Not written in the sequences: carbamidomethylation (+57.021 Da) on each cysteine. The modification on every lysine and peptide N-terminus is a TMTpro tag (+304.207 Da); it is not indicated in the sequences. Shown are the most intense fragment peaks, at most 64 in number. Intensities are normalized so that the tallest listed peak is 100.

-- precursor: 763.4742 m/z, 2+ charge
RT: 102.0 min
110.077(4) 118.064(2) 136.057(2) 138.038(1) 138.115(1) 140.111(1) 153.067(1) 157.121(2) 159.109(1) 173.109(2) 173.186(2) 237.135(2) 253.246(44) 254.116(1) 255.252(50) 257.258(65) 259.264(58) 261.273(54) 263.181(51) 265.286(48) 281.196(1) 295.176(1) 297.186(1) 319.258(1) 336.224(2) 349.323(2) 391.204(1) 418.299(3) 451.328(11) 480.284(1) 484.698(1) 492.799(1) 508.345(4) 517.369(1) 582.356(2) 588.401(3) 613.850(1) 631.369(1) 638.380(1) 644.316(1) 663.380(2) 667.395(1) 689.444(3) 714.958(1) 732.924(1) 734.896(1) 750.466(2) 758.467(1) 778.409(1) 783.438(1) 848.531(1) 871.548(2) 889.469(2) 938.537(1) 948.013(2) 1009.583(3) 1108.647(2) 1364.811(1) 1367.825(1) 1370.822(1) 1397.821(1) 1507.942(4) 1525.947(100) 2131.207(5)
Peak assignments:
m/z 418.299: b1
m/z 451.328: y1
m/z 508.345: y2
m/z 517.369: b2
m/z 588.401: b3
m/z 689.444: b4
m/z 750.466: y4
m/z 758.467: b5-H2O
m/z 871.548: b6-H2O
m/z 938.537: y6
m/z 1009.583: y7
m/z 1108.647: y8
m/z 1525.947: precursor
Peptide: LVATSLEGK (high)
Modified residues: only the fixed ones
Error: -2.2 ppm
Bonds covered: 7 of 8
Species: Cricetulus griseus
Residues whose order the peaks leave open: L6-E7

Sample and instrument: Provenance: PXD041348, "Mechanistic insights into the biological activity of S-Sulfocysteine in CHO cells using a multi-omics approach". The analysed material came from Cricetulus griseus. Sample conditions: run type: fraction series; strain: CHO-K1 GS; material: cells; extract: tryptic peptides, high pH reversed-phase fraction; fraction: fraction 3. Proteins were subjected to digestion with trypsin. The instrument was timsTOF Pro.